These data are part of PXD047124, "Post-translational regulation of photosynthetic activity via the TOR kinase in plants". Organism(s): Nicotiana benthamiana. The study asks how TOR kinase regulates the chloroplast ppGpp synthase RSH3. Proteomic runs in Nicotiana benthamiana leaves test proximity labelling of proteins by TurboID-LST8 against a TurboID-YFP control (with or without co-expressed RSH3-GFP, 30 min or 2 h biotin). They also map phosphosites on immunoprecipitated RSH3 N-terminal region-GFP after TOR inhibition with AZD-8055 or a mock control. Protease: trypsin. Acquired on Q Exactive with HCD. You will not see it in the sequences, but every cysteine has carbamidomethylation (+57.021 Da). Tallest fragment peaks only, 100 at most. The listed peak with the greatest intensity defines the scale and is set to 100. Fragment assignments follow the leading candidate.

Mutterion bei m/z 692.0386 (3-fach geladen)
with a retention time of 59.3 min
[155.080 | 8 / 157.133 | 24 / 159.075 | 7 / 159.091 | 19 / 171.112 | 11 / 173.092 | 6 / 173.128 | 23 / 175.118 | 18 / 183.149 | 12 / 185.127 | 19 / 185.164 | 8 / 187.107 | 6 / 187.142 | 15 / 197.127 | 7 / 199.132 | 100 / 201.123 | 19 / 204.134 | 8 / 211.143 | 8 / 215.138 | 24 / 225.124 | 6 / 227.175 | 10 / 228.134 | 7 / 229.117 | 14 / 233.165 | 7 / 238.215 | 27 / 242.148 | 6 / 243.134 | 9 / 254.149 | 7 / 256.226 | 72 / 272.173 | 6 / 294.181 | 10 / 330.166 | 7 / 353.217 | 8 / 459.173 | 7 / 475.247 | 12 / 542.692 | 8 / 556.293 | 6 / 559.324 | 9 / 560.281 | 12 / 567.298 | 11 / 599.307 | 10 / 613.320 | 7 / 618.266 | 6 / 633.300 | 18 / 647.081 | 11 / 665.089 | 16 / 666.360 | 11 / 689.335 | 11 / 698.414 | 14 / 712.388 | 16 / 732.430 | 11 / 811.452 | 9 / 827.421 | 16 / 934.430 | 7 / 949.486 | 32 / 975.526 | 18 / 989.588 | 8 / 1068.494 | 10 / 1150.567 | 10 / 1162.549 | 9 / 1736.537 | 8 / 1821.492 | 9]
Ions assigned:
a_2: 157.133
W immonium: 159.091
b_2: 185.127
y_2: 294.181
y_7²⁺: 475.247
b_5: 556.293
y_4: 567.298
b_6: 613.320
y_5: 666.360
b_7: 712.388
b_8: 811.452
y_7: 949.486
y_9: 1150.567
Candidate peptides:
- LAEELGVVISNPWVSWFK: 99%
Molecular formula: C100H148N22O26; Precursor error: +0.2 ppm; Matched intensity: 21%; Backbone bonds with an ion: 10 of 17; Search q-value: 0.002